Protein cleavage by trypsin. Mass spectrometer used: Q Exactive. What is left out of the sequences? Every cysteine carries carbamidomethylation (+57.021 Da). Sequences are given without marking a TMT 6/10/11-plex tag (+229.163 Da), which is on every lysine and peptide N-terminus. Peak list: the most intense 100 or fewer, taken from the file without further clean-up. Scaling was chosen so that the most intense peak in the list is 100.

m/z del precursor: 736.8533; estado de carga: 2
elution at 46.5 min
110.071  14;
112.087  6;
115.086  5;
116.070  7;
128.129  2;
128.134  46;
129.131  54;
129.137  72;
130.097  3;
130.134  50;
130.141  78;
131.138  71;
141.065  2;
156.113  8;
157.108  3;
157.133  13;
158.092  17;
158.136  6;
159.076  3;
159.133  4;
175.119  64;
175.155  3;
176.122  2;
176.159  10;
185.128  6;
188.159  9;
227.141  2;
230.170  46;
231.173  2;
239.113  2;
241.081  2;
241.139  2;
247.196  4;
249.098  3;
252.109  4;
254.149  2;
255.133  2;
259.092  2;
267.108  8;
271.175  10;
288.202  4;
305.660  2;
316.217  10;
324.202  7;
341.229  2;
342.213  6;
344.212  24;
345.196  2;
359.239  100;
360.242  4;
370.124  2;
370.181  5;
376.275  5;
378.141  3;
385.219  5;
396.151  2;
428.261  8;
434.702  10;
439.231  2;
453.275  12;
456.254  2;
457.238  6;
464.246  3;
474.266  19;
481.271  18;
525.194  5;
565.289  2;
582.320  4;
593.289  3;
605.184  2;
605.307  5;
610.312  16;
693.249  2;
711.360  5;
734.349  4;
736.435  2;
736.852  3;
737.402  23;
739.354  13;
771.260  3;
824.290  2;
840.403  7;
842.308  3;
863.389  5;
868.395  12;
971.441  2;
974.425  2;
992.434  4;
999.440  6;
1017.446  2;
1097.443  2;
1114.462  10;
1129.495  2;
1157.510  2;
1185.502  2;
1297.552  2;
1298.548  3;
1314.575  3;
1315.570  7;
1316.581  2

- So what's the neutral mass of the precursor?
  Take the m/z, subtract 1.00728, multiply what remains by 2, and you get 1471.692 Da.

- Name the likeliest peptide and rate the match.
  NHEEEMN(+0.98)ALR - confident, 99%

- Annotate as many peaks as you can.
  175.119: y1+; 288.202: y2+; 359.239: y3+; 474.266: y4+; 605.307: y5+; 734.349: y6+; 863.389: y7+; 992.434: y8+; 1129.495: y9+; 344.212: b1+; 481.271: b2+; 610.312: b3+; 739.354: b4+; 868.395: b5+; 434.702: b5++; 999.440: b6+; 1114.462: b7+; 1185.502: b8+; 157.108: y1-H2O+; 158.092: y1-NH3+; 271.175: y2-NH3+; 341.229: y3-H2O+; 342.213: y3-NH3+; 456.254: y4-H2O+; 457.238: y4-NH3+; 974.425: y8-H2O+; 464.246: b2-NH3+; 593.289: b3-NH3+; 1097.443: b7-NH3+; 316.217: a1+; 453.275: a2+; 582.320: a3+; 711.360: a4+; 840.403: a5+; 971.441: a6+; 1157.510: a8+; 736.852: prec++; 157.133: internal AL-CO; 185.128: internal AL; 239.113: internal HE-CO; 241.081: internal EE-H2O; 249.098: internal HE-H2O; 259.092: internal EE; 267.108: internal HE; 378.141: internal HEE-H2O; 396.151: internal HEE; 525.194: internal HEEE; 110.071: Imm-H; 112.087: Imm-R-NH3; 230.170: intact tag; 128.129: reporter ion; 128.134: reporter ion; 129.131: reporter ion; 129.137: reporter ion; 130.134: reporter ion; 130.141: reporter ion; 131.138: reporter ion; 176.122: y1+ M+1; 231.173: intact tag M+1; 360.242: y3+ M+1